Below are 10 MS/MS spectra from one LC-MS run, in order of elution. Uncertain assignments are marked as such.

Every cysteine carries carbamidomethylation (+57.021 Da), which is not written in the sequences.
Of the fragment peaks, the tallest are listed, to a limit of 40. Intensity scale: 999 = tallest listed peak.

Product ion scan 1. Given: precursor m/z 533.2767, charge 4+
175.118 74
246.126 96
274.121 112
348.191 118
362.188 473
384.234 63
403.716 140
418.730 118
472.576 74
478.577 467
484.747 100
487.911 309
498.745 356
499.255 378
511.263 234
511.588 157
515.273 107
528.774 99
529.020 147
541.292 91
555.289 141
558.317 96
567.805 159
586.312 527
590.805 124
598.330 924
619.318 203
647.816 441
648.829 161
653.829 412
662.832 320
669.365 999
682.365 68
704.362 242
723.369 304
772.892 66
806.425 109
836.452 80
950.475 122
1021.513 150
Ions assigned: 175.118 y1, 499.255 y5, 598.330 y6, 669.365 y7, 806.425 y8, 403.716 y8^2+, 950.475 y10, 1021.513 y11, 511.263 y11^2+, 567.805 y12^2+, 647.816 y13^2+, 704.362 y14^2+, 772.892 y15^2+, 384.234 b3, 515.273 b4, 586.312 b5, 723.369 b6, 362.188 b6^2+, 836.452 b7, 418.730 b7^2+, 498.745 b8^2+, 555.289 b9^2+, 590.805 b10^2+, 619.318 b11^2+, 662.832 b12^2+, 487.911 b13^3+, 511.588 b14^3+, 653.829 b12-18^2+, 558.317 a5, 528.774 prec-18^4+, 529.020 prec-17^4+, 246.126 int(LC-28), 274.121 int(LC)
Best match: RINMAHLCIAGSHAVN(-nh3)GVAR 70%; something unlisted 30%

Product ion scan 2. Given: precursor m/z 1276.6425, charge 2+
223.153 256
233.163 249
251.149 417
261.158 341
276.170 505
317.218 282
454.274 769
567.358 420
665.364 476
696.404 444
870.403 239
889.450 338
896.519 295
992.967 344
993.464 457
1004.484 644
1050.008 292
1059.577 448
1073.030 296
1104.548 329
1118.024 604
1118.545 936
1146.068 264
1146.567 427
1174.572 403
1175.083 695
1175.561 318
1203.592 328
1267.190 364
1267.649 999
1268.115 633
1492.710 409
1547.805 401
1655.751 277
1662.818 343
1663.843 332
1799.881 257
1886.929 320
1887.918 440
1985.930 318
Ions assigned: 317.218 y3, 454.274 y4, 567.358 y5, 696.404 y6, 896.519 y8, 1059.577 y9, 1547.805 y14, 1662.818 y15, 1799.881 y16, 1886.929 y17, 1146.068 y20^2+, 261.158 b2, 665.364 b5, 889.450 b7, 1004.484 b8, 1492.710 b13, 1655.751 b14, 992.967 b17^2+, 1118.024 b19^2+, 1174.572 b20^2+, 870.403 b15-17^2+, 233.163 a2, 1267.649 prec-17^2+, 223.153 int(LH-28), 251.149 int(LH), 276.170 int(FK), 993.464 b17^2+ M+1, 1146.567 y20^2+ M+1, 1175.083 b20^2+ M+1, 1887.918 y17 M+1
Best match: FIFKESHDSTSNVYTVELHIGK with an M+1 precursor 99%
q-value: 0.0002

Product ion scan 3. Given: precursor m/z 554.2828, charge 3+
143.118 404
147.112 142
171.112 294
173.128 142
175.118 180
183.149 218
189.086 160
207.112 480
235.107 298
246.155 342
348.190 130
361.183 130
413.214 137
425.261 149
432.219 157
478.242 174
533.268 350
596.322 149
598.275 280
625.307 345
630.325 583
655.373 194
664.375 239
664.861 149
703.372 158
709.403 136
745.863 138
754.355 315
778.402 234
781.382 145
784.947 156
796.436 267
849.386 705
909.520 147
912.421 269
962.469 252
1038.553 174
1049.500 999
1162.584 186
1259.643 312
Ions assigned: 147.112 y1, 413.214 y3, 207.112 y3^2+, 849.386 y6, 962.469 y7, 1049.500 y8, 1162.584 y9, 1259.643 y10, 630.325 y10^2+, 745.863 y13^2+, 781.382 y14^2+, 171.112 b2, 143.118 a2
Best match: VAGSSPISIAW(diox)FHEK 85%; something unlisted 15%
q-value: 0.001

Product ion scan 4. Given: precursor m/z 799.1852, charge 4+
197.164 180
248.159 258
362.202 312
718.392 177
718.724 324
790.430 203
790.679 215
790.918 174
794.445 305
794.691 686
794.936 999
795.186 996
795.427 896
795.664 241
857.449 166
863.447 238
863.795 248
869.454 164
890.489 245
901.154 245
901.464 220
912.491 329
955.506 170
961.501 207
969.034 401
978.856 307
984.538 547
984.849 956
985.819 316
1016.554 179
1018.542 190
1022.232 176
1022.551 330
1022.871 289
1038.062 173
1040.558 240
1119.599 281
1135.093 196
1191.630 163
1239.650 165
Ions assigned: 248.159 y2, 362.202 y3, 890.489 y8, 1018.542 y9, 1119.599 y10, 718.392 y19^3+, 1040.558 b9, 912.491 b16^2+, 969.034 b17^2+, 795.427 b7-17, 1022.551 b9-18, 718.724 y19^3+ M+1
Best match: KIAEQELLDASERVQLLHTQNTSLINTK with an M+1 precursor 70%; KIAEQELLDASERVQ(deam)LLHTQNTSLINTK 10%; something unlisted 20%
A deamidated peptide is hard to tell from a heavier isotope of the unmodified one.

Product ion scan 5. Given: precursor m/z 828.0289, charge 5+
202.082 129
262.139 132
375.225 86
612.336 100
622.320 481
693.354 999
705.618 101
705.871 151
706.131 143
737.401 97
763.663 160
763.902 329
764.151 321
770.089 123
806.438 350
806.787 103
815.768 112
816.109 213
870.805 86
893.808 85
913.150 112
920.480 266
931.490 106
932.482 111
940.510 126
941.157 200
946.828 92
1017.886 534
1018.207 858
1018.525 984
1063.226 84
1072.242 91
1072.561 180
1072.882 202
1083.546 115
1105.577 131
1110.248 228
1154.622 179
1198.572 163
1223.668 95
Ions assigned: 262.139 y2, 375.225 y3, 622.320 y5, 693.354 y6, 806.438 y7, 920.480 y8, 1083.546 y9, 1198.572 y10, 202.082 b2, 932.482 b17^2+, 1018.525 b28^3+, 1072.882 b29^3+
Best match: SNNFQKPKPTKGKAEAHFSLVHYAGTVDYNIAGW(kyn)LDK 40%; something unlisted 60%

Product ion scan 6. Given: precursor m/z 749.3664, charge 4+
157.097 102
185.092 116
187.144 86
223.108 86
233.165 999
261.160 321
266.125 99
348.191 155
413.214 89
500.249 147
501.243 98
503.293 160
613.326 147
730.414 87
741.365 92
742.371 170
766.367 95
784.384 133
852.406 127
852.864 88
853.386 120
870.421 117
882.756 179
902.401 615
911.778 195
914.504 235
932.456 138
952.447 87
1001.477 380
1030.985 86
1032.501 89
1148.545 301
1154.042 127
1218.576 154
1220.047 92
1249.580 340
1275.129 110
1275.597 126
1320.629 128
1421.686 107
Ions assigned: 413.214 y3, 500.249 y4, 613.326 y5, 742.371 y6, 902.401 y7, 1001.477 y8, 501.243 y8^2+, 1148.545 y9, 1249.580 y10, 1320.629 y11, 1421.686 y12, 932.456 y16^2+, 1032.501 y18^2+, 1154.042 y20^2+, 1218.576 y21^2+, 1275.129 y22^2+, 882.756 y23^3+, 911.778 y24^3+, 261.160 b2, 348.191 b3, 766.367 y13-18^2+, 784.384 b7-18, 233.165 a2, 157.097 int(SP-28), 185.092 int(SP)
Best match: FISPLEDQTVKEGQTATFVCELSHEK with an M+1 precursor 85%; something unlisted 15%

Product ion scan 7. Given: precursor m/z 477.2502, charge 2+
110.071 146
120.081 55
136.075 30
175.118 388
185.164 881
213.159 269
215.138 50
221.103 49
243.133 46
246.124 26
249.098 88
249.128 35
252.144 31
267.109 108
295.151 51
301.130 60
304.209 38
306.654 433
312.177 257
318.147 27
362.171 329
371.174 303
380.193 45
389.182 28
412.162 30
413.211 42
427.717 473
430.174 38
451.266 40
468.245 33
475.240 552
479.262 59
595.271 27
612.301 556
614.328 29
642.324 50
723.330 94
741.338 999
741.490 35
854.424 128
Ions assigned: 175.118 y1, 312.177 y2, 475.240 y3, 612.301 y4, 306.654 y4^2+, 741.338 y5, 371.174 y5^2+, 854.424 y6, 427.717 y6^2+, 213.159 b2, 479.262 b4, 642.324 b5, 295.151 y2-17, 595.271 y4-17, 723.330 y5-18, 362.171 y5-18^2+, 185.164 a2, 451.266 a4, 614.328 a5, 468.245 prec-18^2+, 215.138 int(IE-28), 243.133 int(IE), 249.098 int(EH-18), 267.109 int(EH), 301.130 int(HY), 380.193 int(IEH), 412.162 int(EHY-18), 430.174 int(EHY), 110.071 Imm-H, 136.075 Imm-Y
Best match: VIEHYHR 99%
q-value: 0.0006

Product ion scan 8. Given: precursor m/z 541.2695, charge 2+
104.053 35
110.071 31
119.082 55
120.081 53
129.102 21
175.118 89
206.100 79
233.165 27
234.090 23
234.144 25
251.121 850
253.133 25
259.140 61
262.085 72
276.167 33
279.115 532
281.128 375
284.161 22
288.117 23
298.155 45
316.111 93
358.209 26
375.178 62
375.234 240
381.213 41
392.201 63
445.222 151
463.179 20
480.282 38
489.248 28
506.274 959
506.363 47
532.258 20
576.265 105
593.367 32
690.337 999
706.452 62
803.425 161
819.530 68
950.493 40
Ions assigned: no assignments
Best match: no reliable match

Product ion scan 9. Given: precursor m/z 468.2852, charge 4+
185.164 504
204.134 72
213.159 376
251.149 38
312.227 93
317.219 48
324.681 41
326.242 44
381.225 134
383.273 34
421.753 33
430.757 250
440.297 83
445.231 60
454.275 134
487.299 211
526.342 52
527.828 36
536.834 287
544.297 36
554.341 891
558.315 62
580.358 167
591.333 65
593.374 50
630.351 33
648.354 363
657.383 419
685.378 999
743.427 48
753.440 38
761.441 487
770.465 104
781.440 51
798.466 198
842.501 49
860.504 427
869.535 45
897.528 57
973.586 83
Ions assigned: 204.134 y2, 317.219 y3, 454.275 y4, 591.333 y5, 648.354 y6, 324.681 y6^2+, 761.441 y7, 381.225 y7^2+, 860.504 y8, 430.757 y8^2+, 973.586 y9, 487.299 y9^2+, 536.834 y10^2+, 593.374 y11^2+, 383.273 b3, 440.297 b4, 554.341 b5, 685.378 b6, 798.466 b7, 897.528 b8, 781.440 b7-17, 526.342 a5, 657.383 a6, 770.465 a7, 869.535 a8, 185.164 int(IV-28), 213.159 int(IV), 251.149 int(HL), 312.227 int(VIV), 326.242 int(IVI), 445.231 int(LGHH)
Best match: RLLGNMIVIVLGHHLGK 99%
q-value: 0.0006

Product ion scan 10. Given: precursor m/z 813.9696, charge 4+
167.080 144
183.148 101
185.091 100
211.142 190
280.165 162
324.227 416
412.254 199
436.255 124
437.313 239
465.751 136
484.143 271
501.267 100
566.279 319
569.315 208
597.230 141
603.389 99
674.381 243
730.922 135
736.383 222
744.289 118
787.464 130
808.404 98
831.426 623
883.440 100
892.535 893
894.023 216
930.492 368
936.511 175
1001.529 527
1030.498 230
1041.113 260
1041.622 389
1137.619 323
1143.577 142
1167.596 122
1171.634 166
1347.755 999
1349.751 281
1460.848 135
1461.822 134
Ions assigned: 412.254 y4, 1137.619 y9, 569.315 y9^2+, 1347.755 y11, 674.381 y11^2+, 1460.848 y12, 730.922 y12^2+, 787.464 y13^2+, 892.535 y15^2+, 1041.113 y18^2+, 736.383 b7, 930.492 b9, 1001.529 b10, 1171.634 b12, 167.080 int(PS-18), 183.148 int(IP-28), 185.091 int(PS), 211.142 int(IP), 324.227 int(IPL), 436.255 int(PPAVA), 437.313 int(IPLL), 566.279 int(PPEEI), 1041.622 y18^2+ M+1
Best match: AVPPEEIPPAVAPSIPLLLPLPEEK(gg)KPPAK with an M+1 precursor 50%; AVPPEEIPPAVAPSIPLLLPLPEEKK(gg)PPAK with an M+1 precursor 40%
The site of the modification is ambiguous.

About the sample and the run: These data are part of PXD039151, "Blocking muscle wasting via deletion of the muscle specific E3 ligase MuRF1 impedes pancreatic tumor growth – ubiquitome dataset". The biological material was derived from Mus musculus. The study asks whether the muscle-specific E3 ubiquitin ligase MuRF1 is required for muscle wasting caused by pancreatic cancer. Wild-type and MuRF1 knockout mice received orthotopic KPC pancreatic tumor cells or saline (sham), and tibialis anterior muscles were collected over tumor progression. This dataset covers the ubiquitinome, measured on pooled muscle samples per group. Conditions of this sample: material: tibialis anterior muscle (pooled); extract: diGly (K-ε-GG) ubiquitin remnant peptide enrichment. enzyme=trypsin. MS2 spectra: HCD, acquired on Orbitrap Fusion Lumos.